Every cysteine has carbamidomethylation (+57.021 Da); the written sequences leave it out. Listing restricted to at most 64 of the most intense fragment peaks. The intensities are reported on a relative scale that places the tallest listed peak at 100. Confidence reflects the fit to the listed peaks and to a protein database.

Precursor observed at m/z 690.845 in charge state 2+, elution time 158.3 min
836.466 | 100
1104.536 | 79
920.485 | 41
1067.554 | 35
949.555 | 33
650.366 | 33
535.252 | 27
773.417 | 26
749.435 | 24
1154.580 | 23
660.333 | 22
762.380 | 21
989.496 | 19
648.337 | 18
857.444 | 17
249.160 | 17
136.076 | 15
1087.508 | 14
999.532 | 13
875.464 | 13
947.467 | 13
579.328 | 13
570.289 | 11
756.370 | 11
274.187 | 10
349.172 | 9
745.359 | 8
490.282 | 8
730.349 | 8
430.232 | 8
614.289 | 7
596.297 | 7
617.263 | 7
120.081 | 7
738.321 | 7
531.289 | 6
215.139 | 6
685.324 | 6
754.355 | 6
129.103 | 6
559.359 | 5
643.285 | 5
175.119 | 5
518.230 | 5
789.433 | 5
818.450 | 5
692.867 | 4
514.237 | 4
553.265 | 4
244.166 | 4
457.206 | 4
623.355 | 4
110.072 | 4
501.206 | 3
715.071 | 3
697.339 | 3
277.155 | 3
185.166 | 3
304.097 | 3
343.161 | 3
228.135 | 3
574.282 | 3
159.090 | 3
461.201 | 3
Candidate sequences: {"YLDNLNLWSDK": "99%"}
Modified residues: none | Bonds covered: 6 of 10 | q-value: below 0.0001 | Observed mass: 1379.675 Da
Fragment matches:
349.172: y3
535.252: y4
648.337: y5
762.380: y6
875.464: y7
1104.536: y9
277.155: b2
129.103: y1-H2O
518.230: y4-NH3
745.359: y6-NH3
1087.508: y9-NH3
249.160: a2
343.161: internal LDN
457.206: internal DNLN
136.076: imm. Y
159.090: imm. W

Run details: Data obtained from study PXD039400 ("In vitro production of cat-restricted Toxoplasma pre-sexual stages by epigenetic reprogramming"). Species listed for the study: Homo sapiens and Toxoplasma gondii RH. Experimental condition: strain: RH AP2XII-1 mAID / AP2XI-2 mAID; material: infected human foreskin fibroblast cells; genotype: AP2XII-1 and AP2XI-2 conditional double knockdown (auxin-inducible degron); treatment: indole-3-acetic acid (AP2 depletion); time: 48 h; medium: DMEM with 10% fetal bovine serum. The proteins underwent trypsin digestion. Spectra were acquired on Q Exactive HF.